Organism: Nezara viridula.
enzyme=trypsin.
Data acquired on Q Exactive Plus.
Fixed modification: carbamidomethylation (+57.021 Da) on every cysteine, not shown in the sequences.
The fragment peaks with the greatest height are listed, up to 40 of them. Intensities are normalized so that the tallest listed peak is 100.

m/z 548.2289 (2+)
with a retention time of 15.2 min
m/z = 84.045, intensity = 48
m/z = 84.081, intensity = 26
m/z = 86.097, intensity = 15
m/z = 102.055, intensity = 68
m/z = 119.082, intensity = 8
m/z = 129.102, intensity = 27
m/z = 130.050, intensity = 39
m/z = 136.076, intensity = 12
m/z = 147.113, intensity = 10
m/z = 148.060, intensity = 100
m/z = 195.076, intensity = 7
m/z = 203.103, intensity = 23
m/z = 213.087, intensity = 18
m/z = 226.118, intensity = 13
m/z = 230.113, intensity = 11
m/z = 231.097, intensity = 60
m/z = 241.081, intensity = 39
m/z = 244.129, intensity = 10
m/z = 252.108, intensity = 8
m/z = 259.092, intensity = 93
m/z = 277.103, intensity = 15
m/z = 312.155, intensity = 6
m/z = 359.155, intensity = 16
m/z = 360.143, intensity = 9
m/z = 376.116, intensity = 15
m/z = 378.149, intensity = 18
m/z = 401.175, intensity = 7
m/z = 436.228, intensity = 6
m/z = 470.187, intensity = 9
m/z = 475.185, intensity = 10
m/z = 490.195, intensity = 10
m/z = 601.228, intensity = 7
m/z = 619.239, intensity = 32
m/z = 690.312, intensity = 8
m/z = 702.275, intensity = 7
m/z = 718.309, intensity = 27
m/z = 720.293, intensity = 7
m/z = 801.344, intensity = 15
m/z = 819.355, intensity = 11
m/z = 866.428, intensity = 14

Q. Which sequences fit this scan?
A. DKDMEVTEE (0.99)

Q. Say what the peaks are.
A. 148.060 y(1), 277.103 y(2), 378.149 y(3), 244.129 b(2), 359.155 b(3), 490.195 b(4), 619.239 b(5), 718.309 b(6), 819.355 b(7), 130.050 y(1)-H2O, 259.092 y(2)-H2O, 360.143 y(3)-H2O, 226.118 b(2)-H2O, 601.228 b(5)-H2O, 801.344 b(7)-H2O, 401.175 b(7)-H2O++, 690.312 a(6), 203.103 internal-TE-CO, 213.087 internal-TE-H2O, 231.097 internal-TE, 376.116 internal-DME, 475.185 internal-DMEV, 84.045 imm E-H2O, 84.081 imm K-NH3, 102.055 imm E

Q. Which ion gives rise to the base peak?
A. m/z 148.060 is labelled y(1), which refers to the last residue (E), charge 1+.

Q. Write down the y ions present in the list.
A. y1, y2 and y3.